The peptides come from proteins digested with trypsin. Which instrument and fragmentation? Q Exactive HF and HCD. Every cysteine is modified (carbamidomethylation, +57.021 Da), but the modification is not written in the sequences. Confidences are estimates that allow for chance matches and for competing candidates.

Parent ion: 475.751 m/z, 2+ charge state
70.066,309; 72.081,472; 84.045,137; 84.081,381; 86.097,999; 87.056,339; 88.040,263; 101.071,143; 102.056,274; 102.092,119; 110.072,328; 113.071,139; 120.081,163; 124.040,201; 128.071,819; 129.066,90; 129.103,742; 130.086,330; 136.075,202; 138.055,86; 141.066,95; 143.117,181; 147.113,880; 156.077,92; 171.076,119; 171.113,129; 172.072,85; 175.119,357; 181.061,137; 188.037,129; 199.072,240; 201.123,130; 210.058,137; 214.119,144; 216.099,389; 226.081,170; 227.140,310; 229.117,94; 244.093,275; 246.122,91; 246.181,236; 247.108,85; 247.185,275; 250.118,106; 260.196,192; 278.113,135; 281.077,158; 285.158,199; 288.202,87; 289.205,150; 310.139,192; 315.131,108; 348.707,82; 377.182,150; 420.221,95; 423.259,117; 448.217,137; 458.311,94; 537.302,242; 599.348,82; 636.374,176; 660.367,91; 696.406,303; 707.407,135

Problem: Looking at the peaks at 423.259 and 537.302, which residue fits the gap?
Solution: The gap equals 114.043 and corresponds to asparagine (N), which has a residue mass of 114.043.

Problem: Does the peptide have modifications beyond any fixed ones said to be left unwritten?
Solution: No.

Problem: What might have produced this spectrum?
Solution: NEAVNYIK
Certainty: 99%

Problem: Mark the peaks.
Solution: 147.113 = y1, 260.196 = y2, 423.259 = y3, 537.302 = y4, 636.374 = y5, 707.407 = y6, 244.093 = b2, 315.131 = b3, 129.103 = y1-H2O, 130.086 = y1-NH3, 226.081 = b2-H2O, 87.056 = a1, 216.099 = a2, 285.158 = internal-AVN, 377.182 = internal-VNY, 448.217 = internal-AVNY, 72.081 = immonium V, 84.045 = immonium E-H2O, 84.081 = immonium K-NH3, 86.097 = immonium L/I, 102.056 = immonium E, 136.075 = immonium Y

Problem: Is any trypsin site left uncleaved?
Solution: Count: 0.